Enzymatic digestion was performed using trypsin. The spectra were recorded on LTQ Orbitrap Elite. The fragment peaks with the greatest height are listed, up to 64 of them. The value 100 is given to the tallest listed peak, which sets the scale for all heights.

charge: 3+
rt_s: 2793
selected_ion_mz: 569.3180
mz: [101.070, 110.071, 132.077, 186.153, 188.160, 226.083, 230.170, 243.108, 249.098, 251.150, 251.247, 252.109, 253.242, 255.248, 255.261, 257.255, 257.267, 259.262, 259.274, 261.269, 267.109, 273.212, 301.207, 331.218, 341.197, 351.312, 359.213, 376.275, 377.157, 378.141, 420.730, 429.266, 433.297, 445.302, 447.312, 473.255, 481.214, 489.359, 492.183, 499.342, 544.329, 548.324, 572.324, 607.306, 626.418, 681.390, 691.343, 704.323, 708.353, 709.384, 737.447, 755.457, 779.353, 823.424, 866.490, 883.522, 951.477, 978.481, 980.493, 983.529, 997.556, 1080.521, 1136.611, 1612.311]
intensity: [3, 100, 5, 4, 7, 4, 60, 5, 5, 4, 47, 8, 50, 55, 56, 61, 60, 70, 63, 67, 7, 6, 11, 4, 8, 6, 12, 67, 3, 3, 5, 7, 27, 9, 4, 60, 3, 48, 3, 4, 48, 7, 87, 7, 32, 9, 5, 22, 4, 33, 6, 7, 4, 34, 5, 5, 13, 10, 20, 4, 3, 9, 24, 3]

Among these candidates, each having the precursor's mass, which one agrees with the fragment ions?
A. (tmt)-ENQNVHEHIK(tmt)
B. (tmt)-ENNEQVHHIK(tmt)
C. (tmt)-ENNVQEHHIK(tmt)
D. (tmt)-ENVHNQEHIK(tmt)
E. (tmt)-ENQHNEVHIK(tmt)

Chosen: D ((tmt)-ENVHNQEHIK(tmt)). Counting the matched b and y ions gives 8 for A, 6 for B, 6 for C, 13 for D and 6 for E.

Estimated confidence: 0.99
Fragment matches:
| m/z | ion |
|---|---|
| 110.071 | imm H |
| 572.324 | b3 |
| 376.275 | y1 |
| 230.170 | tag ion |
| 473.255 | b2 |
| 489.359 | y2 |
| 544.329 | a3 |
| 823.424 | b5 |
| 709.384 | b4 |
| 626.418 | y3 |
| 951.477 | b6 |
| 359.213 | b1 |
| 1080.521 | b7 |
| 681.390 | a4 |
| 252.109 | int HN |
| 755.457 | y4 |
| 267.109 | int EH |
| 737.447 | y4-H2O |
| 883.522 | y5 |
| 866.490 | y5-NH3 |
| 243.108 | int NQ |
| 249.098 | int EH-H2O |
| 251.150 | int HI |
| 331.218 | a1 |
| 997.556 | y6 |
| 101.070 | imm Q |